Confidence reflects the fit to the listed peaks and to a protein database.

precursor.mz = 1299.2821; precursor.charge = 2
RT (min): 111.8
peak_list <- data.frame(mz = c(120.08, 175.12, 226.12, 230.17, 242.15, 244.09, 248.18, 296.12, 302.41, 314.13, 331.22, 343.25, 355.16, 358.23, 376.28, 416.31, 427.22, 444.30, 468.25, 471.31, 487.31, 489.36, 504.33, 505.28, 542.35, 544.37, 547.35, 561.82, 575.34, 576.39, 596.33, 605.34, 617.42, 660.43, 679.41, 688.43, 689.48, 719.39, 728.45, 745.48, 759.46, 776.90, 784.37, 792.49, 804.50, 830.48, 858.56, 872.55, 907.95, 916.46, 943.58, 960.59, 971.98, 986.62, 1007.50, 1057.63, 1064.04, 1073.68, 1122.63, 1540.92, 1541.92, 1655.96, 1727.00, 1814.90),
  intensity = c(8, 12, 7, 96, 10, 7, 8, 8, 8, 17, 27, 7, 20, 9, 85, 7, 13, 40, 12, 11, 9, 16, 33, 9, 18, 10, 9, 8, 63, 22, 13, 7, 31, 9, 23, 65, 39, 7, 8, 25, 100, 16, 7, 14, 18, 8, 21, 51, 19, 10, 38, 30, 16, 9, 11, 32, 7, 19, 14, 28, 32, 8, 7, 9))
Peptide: (+229.16)-TLMLALANPGAEIIGVDLSLK(+229.16)
Assignment confidence: 90%
Modifications: a TMT 6/10/11-plex tag on the N-terminus and a TMT 6/10/11-plex tag on K21
Chemical formula: C112[13C]8H207N25[15N]2O33S
Theoretical neutral mass: 2596.5279 Da
Share of listed intensity explained: 64%
Bond coverage: 15 of 20
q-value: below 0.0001
Taxon: Synechococcus elongatus
Stretches of unproven order: P9-I13, G15-V16
Matched peaks:
226.12	PGA internal
230.17	cleaved tag
331.22	b1
355.16	PGAE internal
376.28	y1
416.31	a2
444.30	b2
468.25	PGAEI internal
489.36	y2
547.35	a3
575.34	b3
576.39	y3
660.43	a4
688.43	b4
689.48	y4
759.46	b5
804.50	y5
872.55	b6
943.58	b7
960.59	y7
1057.63	b8
1073.68	y8
1540.92	y13
1541.92	y13 13C

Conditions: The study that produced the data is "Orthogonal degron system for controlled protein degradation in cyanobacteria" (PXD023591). The material is from Synechococcus elongatus PCC 7942 = FACHB-805. Sample conditions: strain: PCC 7942; method: TMT labelling, nanoLC-MS/MS Q Exactive HF-X, HCD DDA; mixed conditions: uninduced, 2 h induced, 4 h induced degron system (3 replicates each). For digestion, trypsin was used.